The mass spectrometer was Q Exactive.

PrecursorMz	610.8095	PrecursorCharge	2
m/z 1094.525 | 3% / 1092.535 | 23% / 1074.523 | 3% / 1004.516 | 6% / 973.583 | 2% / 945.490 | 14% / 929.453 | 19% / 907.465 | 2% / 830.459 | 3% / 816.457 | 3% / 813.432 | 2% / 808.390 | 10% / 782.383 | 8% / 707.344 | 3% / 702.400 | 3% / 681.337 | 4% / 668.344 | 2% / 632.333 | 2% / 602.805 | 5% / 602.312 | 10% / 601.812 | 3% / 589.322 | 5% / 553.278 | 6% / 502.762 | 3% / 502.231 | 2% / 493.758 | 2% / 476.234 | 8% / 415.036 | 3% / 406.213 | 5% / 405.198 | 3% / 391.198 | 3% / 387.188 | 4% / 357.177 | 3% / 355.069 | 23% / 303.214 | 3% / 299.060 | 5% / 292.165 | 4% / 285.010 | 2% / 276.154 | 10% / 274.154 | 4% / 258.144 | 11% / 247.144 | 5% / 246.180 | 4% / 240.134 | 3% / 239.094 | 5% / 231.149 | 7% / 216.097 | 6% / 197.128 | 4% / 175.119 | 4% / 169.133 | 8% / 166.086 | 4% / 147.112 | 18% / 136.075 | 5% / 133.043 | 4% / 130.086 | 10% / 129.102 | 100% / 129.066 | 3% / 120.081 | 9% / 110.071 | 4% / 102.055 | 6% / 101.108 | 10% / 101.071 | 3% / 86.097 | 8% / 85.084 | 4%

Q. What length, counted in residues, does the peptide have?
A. It has 9 residues.

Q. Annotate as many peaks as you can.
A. 147.112 y1; 246.180 y2; 406.213 y3; 553.278 y4; 681.337 y5; 782.383 y6; 929.453 y7; 292.165 b2; 668.344 b5; 129.102 y1-H2O; 130.086 y1-NH3; 274.154 b2-H2O; 101.108 a1; 101.071 imm(Q); 120.081 imm(F); 133.043 imm(C(cam)); 136.075 imm(Y)

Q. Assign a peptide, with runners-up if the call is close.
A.
  KYFTQFC(cam)VK [99%]